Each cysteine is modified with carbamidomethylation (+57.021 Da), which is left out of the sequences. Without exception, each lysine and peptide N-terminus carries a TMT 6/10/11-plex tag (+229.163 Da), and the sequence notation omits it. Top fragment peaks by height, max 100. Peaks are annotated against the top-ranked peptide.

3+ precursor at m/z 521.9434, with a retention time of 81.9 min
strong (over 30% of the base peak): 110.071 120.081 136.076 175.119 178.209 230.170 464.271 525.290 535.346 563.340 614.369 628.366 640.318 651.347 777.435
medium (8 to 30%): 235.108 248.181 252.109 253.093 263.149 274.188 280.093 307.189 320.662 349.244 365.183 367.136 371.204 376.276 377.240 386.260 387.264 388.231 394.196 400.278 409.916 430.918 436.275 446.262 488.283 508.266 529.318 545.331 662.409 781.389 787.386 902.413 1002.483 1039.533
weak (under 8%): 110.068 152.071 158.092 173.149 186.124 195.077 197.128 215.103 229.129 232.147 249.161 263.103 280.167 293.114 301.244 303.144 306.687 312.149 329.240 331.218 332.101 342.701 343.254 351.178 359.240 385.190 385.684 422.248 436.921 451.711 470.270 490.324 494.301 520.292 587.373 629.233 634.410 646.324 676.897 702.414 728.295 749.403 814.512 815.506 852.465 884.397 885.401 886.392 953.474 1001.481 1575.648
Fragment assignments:
464.271	b2+
563.340	b3+
525.290	y4+
777.435	b5+
230.170	cleaved tag
120.081	immonium F
110.071	immonium H
175.119	y1+
640.318	y5+
535.346	a3+
388.231	y3+
377.240	b1+
263.149	y4++
274.188	y2+
902.413	y7+
787.386	y6+
662.409	b4+
446.262	b2-H2O+
545.331	b3-H2O+
371.204	y3-NH3+
235.108	internal DF-CO
394.196	y6++
320.662	y5++
436.275	a2+
1039.533	b7+
252.109	internal HN
253.093	internal N(deam)H
349.244	a1+
508.266	y4-NH3+
367.136	internal N(deam)HN
885.401	y7-H2O+ isotope
1001.481	y8+
884.397	y7-H2O+
451.711	y7++
215.103	internal VD
158.092	y1-NH3+
351.178	internal HNV
263.103	internal DF
634.410	a4+
385.684	y6-NH3++
312.149	y5-NH3++
Call: FSVVDFN(deam)HNVR 0.99
Mods: deamidation on N7 | Elemental formula: C68[13C]4H107N18[15N]O20 | Calculated monoisotopic mass: 1562.8044 Da | Precursor error: +2.5 ppm | Intensity explained: 63% | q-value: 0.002 | Taxon: Felis catus | Residues the ladder does not order: none

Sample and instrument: Species: Felis catus. The digesting enzyme was trypsin. Run on Orbitrap Fusion Lumos.